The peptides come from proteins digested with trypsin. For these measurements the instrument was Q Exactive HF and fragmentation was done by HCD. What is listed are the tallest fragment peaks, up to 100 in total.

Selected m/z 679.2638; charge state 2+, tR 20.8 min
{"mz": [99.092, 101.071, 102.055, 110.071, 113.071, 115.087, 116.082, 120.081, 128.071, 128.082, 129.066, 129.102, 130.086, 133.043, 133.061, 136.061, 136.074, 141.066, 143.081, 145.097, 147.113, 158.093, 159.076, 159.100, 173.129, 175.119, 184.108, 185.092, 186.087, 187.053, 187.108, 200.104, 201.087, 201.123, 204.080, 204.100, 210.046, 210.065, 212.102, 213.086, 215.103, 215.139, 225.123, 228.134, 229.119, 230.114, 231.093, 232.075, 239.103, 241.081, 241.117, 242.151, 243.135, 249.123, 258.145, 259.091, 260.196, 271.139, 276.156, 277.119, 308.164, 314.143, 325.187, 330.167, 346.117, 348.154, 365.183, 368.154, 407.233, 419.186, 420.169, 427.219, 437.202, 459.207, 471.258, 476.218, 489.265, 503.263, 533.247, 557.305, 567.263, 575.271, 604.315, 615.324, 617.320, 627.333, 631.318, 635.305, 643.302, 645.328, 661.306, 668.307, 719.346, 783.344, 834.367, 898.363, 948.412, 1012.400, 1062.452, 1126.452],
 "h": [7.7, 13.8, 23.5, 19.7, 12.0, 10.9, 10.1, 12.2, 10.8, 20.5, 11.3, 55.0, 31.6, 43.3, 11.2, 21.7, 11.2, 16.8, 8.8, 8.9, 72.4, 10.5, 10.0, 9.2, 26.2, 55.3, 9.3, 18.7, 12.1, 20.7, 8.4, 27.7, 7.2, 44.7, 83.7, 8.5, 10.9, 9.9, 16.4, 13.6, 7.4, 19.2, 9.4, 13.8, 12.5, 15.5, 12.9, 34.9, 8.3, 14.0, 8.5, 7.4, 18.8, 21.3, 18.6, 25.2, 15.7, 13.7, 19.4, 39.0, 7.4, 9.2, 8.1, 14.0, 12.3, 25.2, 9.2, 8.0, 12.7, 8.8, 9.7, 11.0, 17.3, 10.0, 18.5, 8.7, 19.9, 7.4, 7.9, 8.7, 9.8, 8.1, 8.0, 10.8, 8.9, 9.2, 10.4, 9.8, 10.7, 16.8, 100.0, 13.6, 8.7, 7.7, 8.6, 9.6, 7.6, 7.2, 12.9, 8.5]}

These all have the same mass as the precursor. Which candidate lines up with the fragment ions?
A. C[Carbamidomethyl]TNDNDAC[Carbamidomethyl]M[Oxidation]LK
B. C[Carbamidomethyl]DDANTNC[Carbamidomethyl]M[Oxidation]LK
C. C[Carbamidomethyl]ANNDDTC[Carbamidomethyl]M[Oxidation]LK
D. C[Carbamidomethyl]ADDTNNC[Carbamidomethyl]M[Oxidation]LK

C
Number of matched b and y ions: 4 for A, 4 for B, 11 for C and 6 for D.

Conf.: confident, 99%
Annotation: 204.080 -> a2, 147.113 -> y1, 129.102 -> y1-18, 133.043 -> a1, 232.075 -> b2, 130.086 -> y1-17, 260.196 -> y2, 668.307 -> y5, 1062.452 -> y9-64, 407.233 -> y3, 346.117 -> b3, 567.263 -> y4, 898.363 -> y7, 834.367 -> y7-64, 1126.452 -> y9, 604.315 -> y5-64, 783.344 -> y6, 948.412 -> y8-64, 503.263 -> y4-64, 1012.400 -> y8